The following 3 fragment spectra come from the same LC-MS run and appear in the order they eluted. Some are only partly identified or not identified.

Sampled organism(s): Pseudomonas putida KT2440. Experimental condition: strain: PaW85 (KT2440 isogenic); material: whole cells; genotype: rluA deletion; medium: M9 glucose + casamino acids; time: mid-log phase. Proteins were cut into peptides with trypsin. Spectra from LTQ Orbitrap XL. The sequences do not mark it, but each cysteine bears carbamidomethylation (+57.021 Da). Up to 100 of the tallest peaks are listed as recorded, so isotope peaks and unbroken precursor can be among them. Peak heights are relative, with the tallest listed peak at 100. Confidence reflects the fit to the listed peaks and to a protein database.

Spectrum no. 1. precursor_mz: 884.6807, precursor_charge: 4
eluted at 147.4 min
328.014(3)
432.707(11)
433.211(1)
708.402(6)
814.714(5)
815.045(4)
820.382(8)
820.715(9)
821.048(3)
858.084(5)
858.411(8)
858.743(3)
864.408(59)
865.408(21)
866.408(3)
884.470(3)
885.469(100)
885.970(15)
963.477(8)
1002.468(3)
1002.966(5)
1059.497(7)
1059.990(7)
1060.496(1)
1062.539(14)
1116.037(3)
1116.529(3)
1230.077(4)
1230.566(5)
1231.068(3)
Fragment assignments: nothing assigned
Leading candidate: unknown

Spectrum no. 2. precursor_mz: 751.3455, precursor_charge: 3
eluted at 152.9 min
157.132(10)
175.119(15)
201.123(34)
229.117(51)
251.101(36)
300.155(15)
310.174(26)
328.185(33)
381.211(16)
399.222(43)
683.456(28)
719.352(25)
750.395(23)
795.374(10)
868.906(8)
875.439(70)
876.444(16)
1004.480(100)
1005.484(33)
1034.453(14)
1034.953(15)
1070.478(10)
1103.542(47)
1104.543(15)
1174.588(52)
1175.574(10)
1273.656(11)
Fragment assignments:
y1 175.12
y6 683.46
y14 2+ 795.37
y15 2+ 868.91
y18 2+ 1034.45
b3 300.16
a2 157.13
y18 2+ isotope 1034.95
Leading candidate: IADESFGWCDDSGEPIGLKR, probability 0.90
Mods: only the fixed ones; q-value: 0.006; Residues the ladder does not order: I1-A2, E4-S5, G7-E14, P15-K19
Probable second peptide in the scan: EVVAVEGVQAMVDR, charge 2, m/z 751.39; its peaks: b2 229.12, b3 328.19, b4 399.22, y6 719.35, y8 875.44, y9 1004.48, y11 1174.59, y12 1273.66

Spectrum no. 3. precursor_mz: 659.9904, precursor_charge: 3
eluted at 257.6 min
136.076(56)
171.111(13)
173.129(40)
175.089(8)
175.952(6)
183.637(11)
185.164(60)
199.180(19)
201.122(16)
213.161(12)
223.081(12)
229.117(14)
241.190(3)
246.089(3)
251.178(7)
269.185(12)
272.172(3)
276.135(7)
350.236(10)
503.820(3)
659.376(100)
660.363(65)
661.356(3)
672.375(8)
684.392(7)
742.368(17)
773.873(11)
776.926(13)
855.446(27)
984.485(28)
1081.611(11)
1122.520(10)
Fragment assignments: nothing assigned
Leading candidate: unknown